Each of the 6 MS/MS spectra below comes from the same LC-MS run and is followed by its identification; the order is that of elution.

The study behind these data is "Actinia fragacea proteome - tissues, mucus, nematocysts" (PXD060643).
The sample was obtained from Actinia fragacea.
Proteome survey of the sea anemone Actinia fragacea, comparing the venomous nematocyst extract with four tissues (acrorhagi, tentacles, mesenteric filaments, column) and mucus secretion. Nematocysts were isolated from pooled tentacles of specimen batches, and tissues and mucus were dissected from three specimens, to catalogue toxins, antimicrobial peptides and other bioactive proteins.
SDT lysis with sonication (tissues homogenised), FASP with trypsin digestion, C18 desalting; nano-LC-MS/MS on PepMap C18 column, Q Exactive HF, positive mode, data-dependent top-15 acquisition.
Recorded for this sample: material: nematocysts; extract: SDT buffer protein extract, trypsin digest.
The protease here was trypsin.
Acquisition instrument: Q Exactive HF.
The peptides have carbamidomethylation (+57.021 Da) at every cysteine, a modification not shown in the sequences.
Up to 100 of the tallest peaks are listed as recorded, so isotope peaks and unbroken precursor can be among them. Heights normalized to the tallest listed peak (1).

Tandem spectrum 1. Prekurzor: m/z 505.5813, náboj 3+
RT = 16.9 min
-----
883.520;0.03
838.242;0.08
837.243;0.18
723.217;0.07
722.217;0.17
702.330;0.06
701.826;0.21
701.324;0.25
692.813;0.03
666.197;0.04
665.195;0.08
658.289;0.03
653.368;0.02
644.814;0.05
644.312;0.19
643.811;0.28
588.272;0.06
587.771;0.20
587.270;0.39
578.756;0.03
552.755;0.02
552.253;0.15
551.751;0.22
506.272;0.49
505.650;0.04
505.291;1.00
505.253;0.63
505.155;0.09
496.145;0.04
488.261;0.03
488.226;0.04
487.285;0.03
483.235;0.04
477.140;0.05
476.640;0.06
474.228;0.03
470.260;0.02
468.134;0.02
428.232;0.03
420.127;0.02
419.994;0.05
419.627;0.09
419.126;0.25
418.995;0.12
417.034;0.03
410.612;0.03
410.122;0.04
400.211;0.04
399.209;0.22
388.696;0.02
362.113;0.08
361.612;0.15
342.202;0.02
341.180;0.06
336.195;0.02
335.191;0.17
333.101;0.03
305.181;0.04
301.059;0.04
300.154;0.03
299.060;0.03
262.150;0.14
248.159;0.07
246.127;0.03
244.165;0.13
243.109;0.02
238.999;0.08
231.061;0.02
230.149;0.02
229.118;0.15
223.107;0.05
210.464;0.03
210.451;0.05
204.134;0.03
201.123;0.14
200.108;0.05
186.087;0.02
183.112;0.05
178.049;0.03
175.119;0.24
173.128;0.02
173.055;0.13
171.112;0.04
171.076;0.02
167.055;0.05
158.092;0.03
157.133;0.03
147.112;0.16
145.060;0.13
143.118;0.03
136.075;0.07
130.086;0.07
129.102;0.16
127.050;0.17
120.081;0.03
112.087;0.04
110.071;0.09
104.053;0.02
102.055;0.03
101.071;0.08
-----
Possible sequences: {"IDIAGQNQGGDRDR": 0.99}
Calculated mass: 1513.7233 Da
Intensity explained: 30%
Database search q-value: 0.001
Source protein: Eukaryotic translation initiation factor 4B-like isoform X1 (LOC116299322, A0A6P8I5I8)
Peak annotations:
101.071: imm. Q
112.087: imm. R-17
158.092: y1-17
175.119: y1
201.123: a2
229.118: b2
243.109: int QGG
300.154: int DIA
342.202: b3
428.232: y3-18
470.260: b5
551.751: y10^2
552.253: y10^2+i
552.755: y10^2+2i
578.756: y11-17^2
587.270: y11^2
587.771: y11^2+i
588.272: y11^2+2i
643.811: y12^2
644.312: y12^2+i
644.814: y12^2+2i
658.289: y6-17
692.813: y13-17^2
701.324: y13^2
701.826: y13^2+i
702.330: y13^2+2i

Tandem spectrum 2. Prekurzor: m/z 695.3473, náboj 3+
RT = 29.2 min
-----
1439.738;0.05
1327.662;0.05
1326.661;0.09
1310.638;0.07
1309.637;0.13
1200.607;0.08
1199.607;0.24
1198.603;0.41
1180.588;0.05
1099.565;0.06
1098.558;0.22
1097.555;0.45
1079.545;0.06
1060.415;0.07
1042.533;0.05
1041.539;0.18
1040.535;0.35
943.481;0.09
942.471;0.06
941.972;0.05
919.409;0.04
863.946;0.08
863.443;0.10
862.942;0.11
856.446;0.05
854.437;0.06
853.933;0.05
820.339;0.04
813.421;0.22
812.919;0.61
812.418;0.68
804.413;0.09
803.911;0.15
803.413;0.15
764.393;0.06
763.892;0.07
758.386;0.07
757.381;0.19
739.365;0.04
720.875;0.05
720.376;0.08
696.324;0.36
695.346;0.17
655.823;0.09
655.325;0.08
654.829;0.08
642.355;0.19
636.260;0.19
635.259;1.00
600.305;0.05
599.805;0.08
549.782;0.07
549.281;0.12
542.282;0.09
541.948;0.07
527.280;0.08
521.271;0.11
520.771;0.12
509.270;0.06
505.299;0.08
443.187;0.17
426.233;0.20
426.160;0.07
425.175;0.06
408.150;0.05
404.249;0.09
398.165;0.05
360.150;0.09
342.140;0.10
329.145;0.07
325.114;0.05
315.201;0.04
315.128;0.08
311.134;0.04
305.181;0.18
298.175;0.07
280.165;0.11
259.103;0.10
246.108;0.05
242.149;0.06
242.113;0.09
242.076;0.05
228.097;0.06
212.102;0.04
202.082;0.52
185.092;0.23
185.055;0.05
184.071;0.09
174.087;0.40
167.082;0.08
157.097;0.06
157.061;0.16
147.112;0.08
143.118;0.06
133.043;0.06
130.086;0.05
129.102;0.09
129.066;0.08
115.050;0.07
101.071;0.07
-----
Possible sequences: {"NSGTTPSLQTGPSVDHTVGTK": 0.99}
Calculated mass: 2083.0182 Da
Intensity explained: 78%
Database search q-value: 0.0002
Source protein: MAM and LDL-receptor class A domain-containing protein 2-like (LOC116297172, A0A6P8I808)
Peak annotations:
101.071: imm. Q
129.102: y1-18
130.086: y1-17
147.112: y1
157.097: int VG
167.082: int PS-18
174.087: a2
184.071: b2-18
185.055: b2-17
185.092: int PS
202.082: b2
228.097: int SGT-18
242.076: b3-17
242.113: int GPS
242.149: int LQ
246.108: int SGT
259.103: b3
280.165: int PSL-18
298.175: int PSL
305.181: y3
342.140: b4-18
360.150: b4
404.249: y4
426.233: int PSLQ
443.187: b5-18
505.299: y5
520.771: y10^2
521.271: y10^2+i
527.280: int PSLQT
549.281: y11^2
549.782: y11^2+i
599.805: y12^2
600.305: y12^2+i
642.355: y6
654.829: y13-18^2
655.325: y13-18^2+i
655.823: y13-18^2+2i
695.346: precursor^3
720.376: y14^2
720.875: y14^2+i
739.365: y7-18
757.381: y7
758.386: y7+i
763.892: y15^2
764.393: y15^2+i
803.413: y16-18^2
803.911: y16-18^2+i
804.413: y16-18^2+2i
812.418: y16^2
812.919: y16^2+i
813.421: y16^2+2i
853.933: y17-18^2
854.437: y17-18^2+i
856.446: y8
862.942: y17^2
863.443: y17^2+i
863.946: y17^2+2i
941.972: y19^2
942.471: y19^2+i
943.481: y9
1040.535: y10
1041.539: y10+i
1042.533: y10+2i
1079.545: y11-18
1097.555: y11
1098.558: y11+i
1099.565: y11+2i
1180.588: y12-18
1198.603: y12
1199.607: y12+i
1200.607: y12+2i
1309.637: b14-18
1310.638: b14-18+i
1326.661: y13
1327.662: y13+i
1439.738: y14

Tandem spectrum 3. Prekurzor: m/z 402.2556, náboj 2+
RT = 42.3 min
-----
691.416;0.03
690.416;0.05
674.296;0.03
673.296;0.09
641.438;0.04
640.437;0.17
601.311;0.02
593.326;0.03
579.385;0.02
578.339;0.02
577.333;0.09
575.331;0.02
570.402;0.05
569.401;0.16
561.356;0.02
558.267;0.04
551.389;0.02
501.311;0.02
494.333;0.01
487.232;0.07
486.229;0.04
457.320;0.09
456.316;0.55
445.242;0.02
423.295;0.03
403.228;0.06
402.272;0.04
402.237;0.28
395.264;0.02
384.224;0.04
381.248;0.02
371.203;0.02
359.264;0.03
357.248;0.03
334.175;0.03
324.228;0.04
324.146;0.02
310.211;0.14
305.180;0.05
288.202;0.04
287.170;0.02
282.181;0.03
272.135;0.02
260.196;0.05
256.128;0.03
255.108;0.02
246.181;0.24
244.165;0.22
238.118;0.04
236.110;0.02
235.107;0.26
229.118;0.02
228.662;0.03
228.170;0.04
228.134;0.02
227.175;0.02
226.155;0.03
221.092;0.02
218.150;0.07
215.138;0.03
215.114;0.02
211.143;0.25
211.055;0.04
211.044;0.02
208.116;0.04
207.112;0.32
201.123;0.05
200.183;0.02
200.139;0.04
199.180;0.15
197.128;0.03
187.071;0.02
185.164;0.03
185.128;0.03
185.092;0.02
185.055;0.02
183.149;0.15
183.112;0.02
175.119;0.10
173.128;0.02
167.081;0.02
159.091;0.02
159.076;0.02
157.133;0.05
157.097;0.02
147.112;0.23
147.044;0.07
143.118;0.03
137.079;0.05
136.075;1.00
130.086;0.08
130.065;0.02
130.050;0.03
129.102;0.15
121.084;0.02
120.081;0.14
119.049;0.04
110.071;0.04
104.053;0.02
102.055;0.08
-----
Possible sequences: {"YAIPIVK": 0.99}
Calculated mass: 802.4953 Da
Intensity explained: 59%
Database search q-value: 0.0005
Source protein: RNA helicase (LOC116291799, A0A6P8HGB7)
Peak annotations:
129.102: y1-18
130.086: y1-17
136.075: imm. Y
137.079: imm. Y+i
147.112: y1
157.133: int AI-28
183.149: int IP-28
185.128: int AI
207.112: a2
208.116: a2+i
211.143: int IP
228.170: y2-18
228.662: y4^2
235.107: b2
236.110: b2+i
246.181: y2
282.181: int AIP
310.211: int PIV
324.228: int IPI
359.264: y3
395.264: int AIPI
423.295: int IPIV
445.242: b4
456.316: y4
457.320: y4+i
569.401: y5
570.402: y5+i
640.437: y6
641.438: y6+i

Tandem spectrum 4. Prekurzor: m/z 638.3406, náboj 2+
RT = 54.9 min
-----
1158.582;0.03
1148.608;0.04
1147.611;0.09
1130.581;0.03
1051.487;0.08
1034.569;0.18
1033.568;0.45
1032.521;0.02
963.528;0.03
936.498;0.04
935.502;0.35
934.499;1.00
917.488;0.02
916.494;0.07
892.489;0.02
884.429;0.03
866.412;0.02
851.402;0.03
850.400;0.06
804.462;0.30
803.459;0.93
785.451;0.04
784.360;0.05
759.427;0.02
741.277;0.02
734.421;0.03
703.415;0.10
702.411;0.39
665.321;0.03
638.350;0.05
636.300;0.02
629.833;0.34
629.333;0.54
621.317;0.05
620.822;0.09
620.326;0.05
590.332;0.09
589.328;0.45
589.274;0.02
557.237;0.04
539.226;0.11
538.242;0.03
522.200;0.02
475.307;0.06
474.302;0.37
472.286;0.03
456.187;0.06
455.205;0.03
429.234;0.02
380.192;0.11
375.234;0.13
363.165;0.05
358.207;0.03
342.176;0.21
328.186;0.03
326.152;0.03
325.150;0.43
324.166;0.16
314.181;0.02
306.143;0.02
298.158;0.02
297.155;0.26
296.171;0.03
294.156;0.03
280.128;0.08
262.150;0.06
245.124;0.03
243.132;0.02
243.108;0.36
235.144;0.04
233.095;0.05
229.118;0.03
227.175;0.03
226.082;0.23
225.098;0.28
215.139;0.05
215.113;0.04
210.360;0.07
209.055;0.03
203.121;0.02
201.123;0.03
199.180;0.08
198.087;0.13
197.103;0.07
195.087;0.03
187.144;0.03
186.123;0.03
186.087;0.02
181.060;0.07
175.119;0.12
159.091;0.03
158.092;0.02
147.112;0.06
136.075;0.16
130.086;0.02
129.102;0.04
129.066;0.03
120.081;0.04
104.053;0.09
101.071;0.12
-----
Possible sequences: {"QNVMTIDVLSR": 0.99}
Calculated mass: 1274.6653 Da
Intensity explained: 77%
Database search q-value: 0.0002
Source protein: Uncharacterized protein LOC116286868 (LOC116286868, A0A6P8H988)
Peak annotations:
101.071: a1
104.053: imm. M
158.092: y1-17
175.119: y1
187.144: int TI-28
201.123: int LS
215.113: a2
215.139: int TI
225.098: b2-18
226.082: b2-17
229.118: int ID
233.095: int MT
243.108: b2
245.124: y2-17
262.150: y2
314.181: a3
324.166: b3-18
325.150: b3-17
326.152: b3-17+i
328.186: int IDV
342.176: b3
358.207: y3-17
375.234: y3
429.234: int TIDV
455.205: b4-18
456.187: b4-17
474.302: y4
475.307: y4+i
557.237: b5-17
589.328: y5
590.332: y5+i
629.333: precursor-18^2
629.833: precursor-18^2+i
702.411: y6
703.415: y6+i
784.360: b7-18
785.451: y7-18
803.459: y7
804.462: y7+i
916.494: y8-18
934.499: y8
935.502: y8+i
936.498: y8+2i
1033.568: y9
1034.569: y9+i
1130.581: y10-17
1147.611: y10
1148.608: y10+i
Probable second peptide in the scan: GHVIEEGQVAGTPMFLVK [z=3] - y1 147.112, b2 195.087, b3 294.156, b6 665.321, y6 734.421, b8 850.400, y8 892.489, y9 963.528

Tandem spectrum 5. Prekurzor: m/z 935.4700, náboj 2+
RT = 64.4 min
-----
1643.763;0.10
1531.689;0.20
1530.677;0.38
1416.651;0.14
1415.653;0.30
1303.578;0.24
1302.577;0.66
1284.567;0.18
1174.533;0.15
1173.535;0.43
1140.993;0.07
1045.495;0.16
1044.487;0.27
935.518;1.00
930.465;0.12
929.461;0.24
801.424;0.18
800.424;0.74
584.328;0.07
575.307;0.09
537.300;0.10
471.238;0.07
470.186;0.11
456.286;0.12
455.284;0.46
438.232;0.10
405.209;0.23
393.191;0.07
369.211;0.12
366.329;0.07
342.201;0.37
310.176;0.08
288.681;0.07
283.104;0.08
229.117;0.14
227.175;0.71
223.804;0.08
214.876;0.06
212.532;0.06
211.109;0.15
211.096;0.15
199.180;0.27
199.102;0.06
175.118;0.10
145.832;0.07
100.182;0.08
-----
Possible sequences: {"LLIDIEEDEPQGITER": 0.90}
Calculated mass: 1868.9367 Da
Intensity explained: 73%
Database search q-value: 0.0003
Source protein: AP-1 complex subunit gamma (LOC116289305, A0A6P8HHK9)
Peak annotations:
175.118: y1
199.180: a2
227.175: b2
229.117: int ID
342.201: int LID
405.209: y3
455.284: b4
456.286: b4+i
470.186: int DEPQ
575.307: y5
800.424: y7
801.424: y7+i
929.461: y8
930.465: y8+i
1044.487: y9
1045.495: y9+i
1173.535: y10
1174.533: y10+i
1284.567: y11-18
1302.577: y11
1303.578: y11+i
1415.653: y12
1416.651: y12+i
1530.677: y13
1531.689: y13+i
1643.763: y14

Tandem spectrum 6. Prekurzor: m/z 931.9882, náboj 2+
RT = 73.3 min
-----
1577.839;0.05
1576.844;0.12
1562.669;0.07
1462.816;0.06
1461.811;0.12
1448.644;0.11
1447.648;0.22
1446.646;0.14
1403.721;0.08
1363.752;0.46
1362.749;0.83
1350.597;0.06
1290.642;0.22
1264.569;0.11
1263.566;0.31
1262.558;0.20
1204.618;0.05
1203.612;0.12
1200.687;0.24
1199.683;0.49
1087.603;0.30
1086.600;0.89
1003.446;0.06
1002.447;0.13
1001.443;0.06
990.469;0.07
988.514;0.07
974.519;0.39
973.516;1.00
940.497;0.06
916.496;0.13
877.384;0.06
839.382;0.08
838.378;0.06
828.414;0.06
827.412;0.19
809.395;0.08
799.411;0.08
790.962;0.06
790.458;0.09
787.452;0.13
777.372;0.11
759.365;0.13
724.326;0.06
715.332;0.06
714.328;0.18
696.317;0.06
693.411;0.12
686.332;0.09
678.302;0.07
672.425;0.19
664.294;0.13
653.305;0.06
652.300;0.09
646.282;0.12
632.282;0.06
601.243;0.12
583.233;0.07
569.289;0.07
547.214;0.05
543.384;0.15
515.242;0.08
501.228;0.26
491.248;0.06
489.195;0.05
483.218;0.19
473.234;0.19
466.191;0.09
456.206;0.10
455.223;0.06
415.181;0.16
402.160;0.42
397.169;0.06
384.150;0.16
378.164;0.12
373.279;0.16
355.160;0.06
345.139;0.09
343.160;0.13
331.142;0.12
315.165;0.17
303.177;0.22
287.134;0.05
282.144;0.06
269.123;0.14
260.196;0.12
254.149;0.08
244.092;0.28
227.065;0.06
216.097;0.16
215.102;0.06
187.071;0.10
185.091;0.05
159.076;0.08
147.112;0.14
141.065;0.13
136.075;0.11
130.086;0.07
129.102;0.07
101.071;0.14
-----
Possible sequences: {"GTQDVYILGEDEGLILK": 0.99}
Calculated mass: 1861.9673 Da
Intensity explained: 63%
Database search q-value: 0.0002
Source protein: Major vault protein (LOC116290889, A0A6P8HMK9)
Peak annotations:
101.071: imm. Q
129.102: y1-18
130.086: y1-17
136.075: imm. Y
141.065: b2-18
147.112: y1
159.076: b2
215.102: int DV
216.097: int QD-28
244.092: int QD
260.196: y2
269.123: b3-18
287.134: b3
343.160: int QDV
345.139: int TQD
373.279: y3
378.164: int DVY
384.150: b4-18
402.160: b4
473.234: a5
483.218: b5-18
491.248: int DVYI
501.228: b5
543.384: y5
646.282: b6-18
664.294: b6
672.425: y6
759.365: b7-18
777.372: b7
787.452: y7
916.496: y8
973.516: y9
974.519: y9+i
1086.600: y10
1087.603: y10+i
1199.683: y11
1200.687: y11+i
1362.749: y12
1363.752: y12+i
1461.811: y13
1462.816: y13+i
1576.844: y14
1577.839: y14+i
Probable second peptide in the scan: EGIDPSPYYWFSDQR [z=2] - b2 187.071, y2 303.177, b4 415.181, y5 652.300, b7 696.317, y6 838.378, y7 1001.443